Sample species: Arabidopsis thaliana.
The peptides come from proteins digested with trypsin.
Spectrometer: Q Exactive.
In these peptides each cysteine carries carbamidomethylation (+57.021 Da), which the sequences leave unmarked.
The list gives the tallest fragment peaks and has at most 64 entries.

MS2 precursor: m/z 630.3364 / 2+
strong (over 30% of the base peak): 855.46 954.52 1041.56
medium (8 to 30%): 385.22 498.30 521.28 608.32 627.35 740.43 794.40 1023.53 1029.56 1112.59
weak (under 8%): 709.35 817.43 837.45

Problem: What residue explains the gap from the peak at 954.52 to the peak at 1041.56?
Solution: They sit 87.04 apart, and that matches serine (S) (residue mass 87.03).

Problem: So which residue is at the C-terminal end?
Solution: The residue is lysine (K).

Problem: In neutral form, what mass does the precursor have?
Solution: With 1.00728 as the proton mass, (m/z − 1.00728) × 2 = 1258.658 Da.

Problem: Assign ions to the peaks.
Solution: y3+ +HTK at 385.22 | y4+ +L at 498.30 | y5+ +E at 627.35 | y6+ +L at 740.43 | y7+ +D at 855.46 | y8+ +V at 954.52 | y9+ +S at 1041.56 | y9++ at 521.28 | y10+ +A at 1112.59 | y7-H2O+ at 837.45 | y9-H2O+ at 1023.53

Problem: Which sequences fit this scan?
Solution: FASVDLELHTK
Match probability: 99%

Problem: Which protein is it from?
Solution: Organellar oligopeptidase A, chloroplastic/mitochondrial (OOP, Q94AM1), residues 656 to 666; number of other genes with the same peptide: 3.

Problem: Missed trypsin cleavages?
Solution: No.